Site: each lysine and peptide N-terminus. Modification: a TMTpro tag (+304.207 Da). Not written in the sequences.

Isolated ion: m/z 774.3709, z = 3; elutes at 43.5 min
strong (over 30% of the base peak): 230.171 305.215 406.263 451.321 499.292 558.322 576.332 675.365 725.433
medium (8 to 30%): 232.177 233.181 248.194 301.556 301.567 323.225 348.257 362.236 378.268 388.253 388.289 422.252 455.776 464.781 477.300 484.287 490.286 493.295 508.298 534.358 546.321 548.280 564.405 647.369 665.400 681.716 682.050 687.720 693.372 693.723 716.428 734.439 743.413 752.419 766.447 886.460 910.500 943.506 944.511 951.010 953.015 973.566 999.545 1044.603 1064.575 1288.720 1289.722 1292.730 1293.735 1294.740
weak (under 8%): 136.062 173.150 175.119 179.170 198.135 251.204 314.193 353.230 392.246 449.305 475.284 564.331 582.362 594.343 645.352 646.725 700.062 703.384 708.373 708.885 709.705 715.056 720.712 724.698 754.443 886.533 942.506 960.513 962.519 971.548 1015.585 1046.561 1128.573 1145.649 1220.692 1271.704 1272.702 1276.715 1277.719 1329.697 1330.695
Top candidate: TST[+79.9663]PVRS[+79.9663]PGGSTM[+15.9949]MK (0.40) or TSTPVRS[+79.9663]PGGS[+79.9663]TM[+15.9949]MK (0.20) or TST[+79.9663]PVRSPGGS[+79.9663]TM[+15.9949]MK (0.15) or TSTPVRS[+79.9663]PGGST[+79.9663]M[+15.9949]MK (0.10) or something else (0.15)
Protein: Paralemmin-1 (Palm, Q9Z0P4); Protein's organism: Mus musculus
Identified fragments under the best match: y1 = 451.321; y2 = 582.362; y8 = 1128.573; b1 = 406.263; b2 = 493.295; y3-CH4SO = 665.400; y4-CH4SO = 766.447; y6-CH4SO = 910.500; y8-CH4SO = 1064.575; b2-H2O = 475.284; b3-H3PO4 = 576.332; b6-H3PO4^2 = 464.781; b7-H3PO4^2 = 548.280; a1 = 378.268; intact tag = 305.215

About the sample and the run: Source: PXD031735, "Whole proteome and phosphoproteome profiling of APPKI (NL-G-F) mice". organism=Mus musculus. Experimental condition: material: brain. Protease used: trypsin. Data were collected with HCD fragmentation on Q Exactive HF.